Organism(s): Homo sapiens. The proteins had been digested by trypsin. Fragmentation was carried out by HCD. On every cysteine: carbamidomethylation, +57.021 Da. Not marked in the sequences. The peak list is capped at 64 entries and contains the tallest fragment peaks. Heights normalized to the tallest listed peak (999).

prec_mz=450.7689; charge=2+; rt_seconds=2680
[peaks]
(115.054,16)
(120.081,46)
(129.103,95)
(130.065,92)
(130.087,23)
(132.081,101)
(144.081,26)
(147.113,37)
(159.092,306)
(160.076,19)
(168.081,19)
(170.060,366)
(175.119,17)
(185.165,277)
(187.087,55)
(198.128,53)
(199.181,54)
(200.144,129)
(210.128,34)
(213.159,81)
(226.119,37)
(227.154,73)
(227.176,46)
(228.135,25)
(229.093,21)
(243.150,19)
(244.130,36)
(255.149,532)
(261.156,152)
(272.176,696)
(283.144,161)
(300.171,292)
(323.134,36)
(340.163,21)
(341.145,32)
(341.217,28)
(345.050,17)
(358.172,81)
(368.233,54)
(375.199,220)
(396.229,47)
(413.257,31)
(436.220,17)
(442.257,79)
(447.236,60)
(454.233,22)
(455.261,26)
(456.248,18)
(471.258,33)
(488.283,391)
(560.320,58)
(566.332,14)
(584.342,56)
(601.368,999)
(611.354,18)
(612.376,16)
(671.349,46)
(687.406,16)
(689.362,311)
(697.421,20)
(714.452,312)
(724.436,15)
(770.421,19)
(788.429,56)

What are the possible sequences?
WLIINNK
Confidence: 0.99

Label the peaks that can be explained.
601.368 is y5+, 272.176 is a2+, 488.283 is y4+, 714.452 is y6+, 159.092 is imm. W, 300.171 is b2+, 375.199 is y3+, 261.156 is y2+, 129.103 is y1-H2O+, 358.172 is y3-NH3+, 442.257 is precursor-NH3++, 584.342 is y5-NH3+, 199.181 is int LI-CO, 227.176 is int LI, 147.113 is y1+, 244.130 is y2-NH3+, 471.258 is y4-NH3+, 413.257 is b3+, 341.217 is int IIN, 455.261 is int IINN, 228.135 is int IN, 130.087 is y1-NH3+, 229.093 is int NN, 697.421 is y6-NH3+

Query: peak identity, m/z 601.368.
At m/z 601.368: y5+, corresponding to the last 5 residues (IINNK), charge 1+.

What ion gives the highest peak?
The peak at m/z 601.368 is the ion y5+, which here means the last 5 residues (IINNK), charge 1+.

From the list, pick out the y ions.
y1, y2, y3, y4, y5 and y6.